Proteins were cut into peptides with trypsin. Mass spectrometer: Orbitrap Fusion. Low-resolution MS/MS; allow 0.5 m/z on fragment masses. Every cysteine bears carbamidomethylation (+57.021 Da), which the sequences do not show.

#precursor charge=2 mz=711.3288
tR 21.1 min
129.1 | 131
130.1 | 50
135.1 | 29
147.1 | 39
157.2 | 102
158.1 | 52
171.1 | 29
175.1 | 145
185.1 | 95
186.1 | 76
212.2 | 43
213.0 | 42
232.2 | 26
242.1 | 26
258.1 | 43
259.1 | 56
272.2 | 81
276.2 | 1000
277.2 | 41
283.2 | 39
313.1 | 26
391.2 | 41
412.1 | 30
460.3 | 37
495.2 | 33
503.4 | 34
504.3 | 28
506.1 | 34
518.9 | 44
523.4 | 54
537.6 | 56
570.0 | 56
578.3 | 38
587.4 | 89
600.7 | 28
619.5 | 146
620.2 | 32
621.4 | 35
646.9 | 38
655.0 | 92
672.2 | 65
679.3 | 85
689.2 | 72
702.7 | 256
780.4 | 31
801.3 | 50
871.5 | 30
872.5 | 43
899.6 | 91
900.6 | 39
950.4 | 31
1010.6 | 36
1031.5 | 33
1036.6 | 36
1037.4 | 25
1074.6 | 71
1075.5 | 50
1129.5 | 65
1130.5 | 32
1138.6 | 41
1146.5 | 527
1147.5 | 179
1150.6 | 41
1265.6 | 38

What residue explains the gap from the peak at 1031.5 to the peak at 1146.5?
Observed difference: 115.0. Matching residue: aspartate (D). Residue mass: 115.0.

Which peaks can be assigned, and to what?
276.2 is y2, 1146.5 is b10, 702.7 is precursor-18^2, 1147.5 is b10 M+1, 175.1 is y1, 129.1 is a1, 157.2 is y1-18, 272.2 is b2, 672.2 is b6, 1129.5 is b10-17, 259.1 is y2-17, 801.3 is b7, 258.1 is y2-18, 391.2 is y3, 1150.6 is y10, 1265.6 is y11, 621.4 is y5, 1031.5 is b9, 1130.5 is b10-17 M+1, 950.4 is y8

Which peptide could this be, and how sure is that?
  RDLSAEETEDTR: secure, 99%

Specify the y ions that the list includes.
y1, y2, y3, y5, y8, y10 and y11.

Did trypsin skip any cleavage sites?
The number of missed sites is 1: after R1.

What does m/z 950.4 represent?
m/z 950.4 is due to y8, that is, the last 8 residues (AEETEDTR), charge 1+.

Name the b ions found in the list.
b2, b6, b7, b9 and b10.